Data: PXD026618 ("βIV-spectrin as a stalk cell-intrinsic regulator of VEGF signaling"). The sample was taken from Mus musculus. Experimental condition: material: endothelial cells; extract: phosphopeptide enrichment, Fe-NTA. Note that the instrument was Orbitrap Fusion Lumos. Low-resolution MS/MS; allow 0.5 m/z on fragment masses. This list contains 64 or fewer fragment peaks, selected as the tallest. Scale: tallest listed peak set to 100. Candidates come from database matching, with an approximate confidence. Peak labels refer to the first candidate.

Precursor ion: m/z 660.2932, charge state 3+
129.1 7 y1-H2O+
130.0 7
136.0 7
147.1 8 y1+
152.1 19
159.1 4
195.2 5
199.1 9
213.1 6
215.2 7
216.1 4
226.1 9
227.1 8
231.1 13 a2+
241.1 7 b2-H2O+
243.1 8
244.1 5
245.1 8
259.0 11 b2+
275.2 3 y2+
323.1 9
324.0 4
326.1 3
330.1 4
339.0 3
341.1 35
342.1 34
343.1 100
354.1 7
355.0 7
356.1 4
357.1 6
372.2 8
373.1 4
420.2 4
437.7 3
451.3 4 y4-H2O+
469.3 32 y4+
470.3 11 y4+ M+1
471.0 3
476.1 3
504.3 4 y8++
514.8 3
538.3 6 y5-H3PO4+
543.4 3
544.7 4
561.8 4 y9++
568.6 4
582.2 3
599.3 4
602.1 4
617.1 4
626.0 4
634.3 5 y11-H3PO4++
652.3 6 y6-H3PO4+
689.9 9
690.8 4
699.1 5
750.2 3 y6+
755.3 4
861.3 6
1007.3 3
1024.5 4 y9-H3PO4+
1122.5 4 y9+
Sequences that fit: {"EELLENEDEQNS(ph)PPKK": 0.99}
PTMs: phosphorylation on S12
Formula: C79H128N21O36P
Calculated monoisotopic mass: 1977.8568 Da
Mass error: +0.5 ppm
Explained intensity: 24%
Cleavages seen: 7 of 15
Source protein: Sister chromatid cohesion protein PDS5 homolog B (Pds5b, Q4VA53)
Residues: 1270-1285
Neutral mass: 1977.858 Da
Residues the ladder does not order: L3-E7, E9-Q10, N11-S12